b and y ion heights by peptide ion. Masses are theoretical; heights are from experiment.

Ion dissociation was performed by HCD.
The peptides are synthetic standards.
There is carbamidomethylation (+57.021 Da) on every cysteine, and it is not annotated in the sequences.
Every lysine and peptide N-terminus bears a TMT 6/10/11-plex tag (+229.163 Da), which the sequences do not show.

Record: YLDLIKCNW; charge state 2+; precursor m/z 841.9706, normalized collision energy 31
393.234=40 [b1]
479.171=3 [y3]
506.318=22 [b2]
602.889=31 [b6^2]
621.345=100 [b3]
682.904=22 [b7^2]
734.429=31 [b4]
739.926=55 [b8^2]
836.429=46 [y4]
847.513=35 [b5]
949.513=19 [y5]
1062.597=52 [y6]
1177.624=24 [y7]
1204.771=3 [b6]
1290.708=24 [y8]

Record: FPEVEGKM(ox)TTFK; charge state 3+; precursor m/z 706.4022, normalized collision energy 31
376.276=11 [y1]
377.239=100 [b1]
523.344=11 [y2]
603.334=11 [b3]
623.366=11 [b7^2]
624.392=22 [y3]
643.881=11 [y7^2]
708.402=11 [y8^2]
831.445=11 [b5]
870.984=78 [y11^2]
872.475=22 [y5]

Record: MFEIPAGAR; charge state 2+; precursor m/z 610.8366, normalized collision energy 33
175.119=57 [y1]
246.156=3 [y2]
303.178=4 [y3]
361.211=52 [b1]
374.215=2 [y4]
471.267=36 [y5]
508.279=18 [b2]
584.352=60 [y6]
637.322=100 [b3]
713.394=15 [y7]
750.406=82 [b4]
847.459=3 [b5]
860.462=45 [y8]
918.496=11 [b6]
975.517=10 [b7]
1046.554=15 [b8]

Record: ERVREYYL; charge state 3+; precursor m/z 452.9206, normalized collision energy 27
132.102=100 [y1]
258.161=30 [b2^2]
295.165=30 [y2]
359.213=12 [b1]
385.745=32 [b4^2]
450.267=60 [b5^2]
458.229=10 [y3]
499.775=18 [y7^2]
531.798=25 [b6^2]
613.330=58 [b7^2]
842.441=10 [y6]

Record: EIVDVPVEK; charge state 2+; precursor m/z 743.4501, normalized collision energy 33
359.213=41 [b1]
376.276=28 [y1]
472.297=32 [b2]
505.318=14 [y2]
571.365=44 [b3]
604.387=2 [y3]
686.392=100 [b4]
701.440=87 [y4]
785.461=46 [b5]
800.508=40 [y5]
882.513=2 [b6]
915.535=15 [y6]
981.582=4 [b7]
1014.603=14 [y7]
1110.624=5 [b8]
1127.687=9 [y8]

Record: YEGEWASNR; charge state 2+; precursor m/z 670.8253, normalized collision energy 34
175.119=64 [y1]
289.162=5 [y2]
376.194=9 [y3]
393.234=32 [b1]
447.231=10 [y4]
522.276=35 [b2]
579.298=14 [b3]
633.310=57 [y5]
708.340=100 [b4]
819.374=46 [y7]
894.419=45 [b5]
948.417=30 [y8]
965.457=34 [b6]
1052.489=15 [b7]
1166.532=17 [b8]

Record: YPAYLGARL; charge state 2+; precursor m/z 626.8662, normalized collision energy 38
132.102=2 [y1]
288.203=4 [y2]
359.240=2 [y3]
382.227=2 [y7^2]
393.234=100 [b1]
416.262=8 [y4]
430.753=2 [y8^2]
490.286=3 [b2]
529.346=5 [y5]
561.323=31 [b3]
692.409=5 [y6]
724.387=26 [b4]
763.446=4 [y7]
837.471=8 [b5]
860.499=58 [y8]
894.492=7 [b6]
965.529=4 [b7]

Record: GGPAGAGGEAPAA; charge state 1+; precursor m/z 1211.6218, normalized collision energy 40
161.092=2 [y2]
258.145=23 [y3]
287.192=49 [b1]
329.182=4 [y4]
344.213=95 [b2]
441.266=26 [b3]
512.303=66 [b4]
569.324=100 [b5]
640.362=44 [b6]
697.383=42 [b7]
754.405=50 [b8]
883.447=64 [b9]
954.484=12 [b10]

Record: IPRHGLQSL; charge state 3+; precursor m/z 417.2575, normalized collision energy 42
110.071=48 [imm(H)]
132.102=58 [y1]
219.134=23 [y2]
298.708=28 [b3^2]
343.254=68 [b1]
367.237=24 [b4^2]
395.748=100 [b5^2]
452.290=32 [b6^2]
516.319=19 [b7^2]
596.408=11 [b3]
790.489=3 [b5]
903.573=4 [b6]

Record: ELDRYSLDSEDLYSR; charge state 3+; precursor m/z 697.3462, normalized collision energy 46
175.119=98 [y1]
262.151=25 [y2]
359.213=66 [b1]
372.216=20 [b4^2]
425.214=19 [y3]
435.204=2 [y7^2]
453.748=3 [b5^2]
472.297=36 [b2]
497.264=9 [b6^2]
538.298=100 [y4]
553.806=5 [b7^2]
587.324=81 [b3]
611.319=66 [b8^2]
653.325=25 [y5]
654.835=11 [b9^2]
719.357=11 [b10^2]
743.425=1 [b4]
752.357=2 [y12^2]
776.870=40 [b11^2]
782.368=5 [y6]
833.412=2 [b12^2]
869.400=40 [y7]
958.460=9 [b14^2]
984.427=13 [y8]
993.520=3 [b6]
1097.511=6 [y9]
1184.543=10 [y10]
1221.631=5 [b8]
1347.606=3 [y11]
1552.733=3 [b11]

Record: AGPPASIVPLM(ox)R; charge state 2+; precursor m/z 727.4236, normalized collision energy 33
175.119=41 [y1]
301.207=95 [b1]
358.229=88 [b2]
455.282=13 [b3]
532.291=22 [y4]
548.813=14 [y10^2]
552.334=3 [b4]
623.371=18 [b5]
631.360=7 [y5]
710.403=33 [b6]
744.444=3 [y6]
823.488=52 [b7]
831.476=6 [y7]
922.556=100 [b8]
999.566=11 [y9]
1019.609=2 [b9]
1096.618=17 [y10]
1132.693=9 [b10]
1153.640=20 [y11]
1279.728=4 [b11]

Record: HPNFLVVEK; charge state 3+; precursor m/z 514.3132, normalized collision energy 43
232.645=2 [b2^2]
289.666=100 [b3^2]
363.200=42 [b4^2]
367.229=73 [b1]
376.276=33 [y1]
419.742=3 [b5^2]
464.282=1 [b2]
505.318=37 [y2]
578.325=20 [b3]
604.387=32 [y3]
703.455=16 [y4]
725.393=13 [b4]
816.539=2 [y5]
838.477=4 [b5]

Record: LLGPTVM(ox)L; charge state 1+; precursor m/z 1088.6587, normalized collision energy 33
279.137=10 [y2]
343.254=79 [b1]
378.206=5 [y3]
456.338=100 [b2]
513.360=63 [b3]
576.306=12 [y5]
610.413=4 [b4]
633.328=9 [y6]
711.460=45 [b5]
746.412=5 [y7]
810.529=63 [b6]
957.564=9 [b7]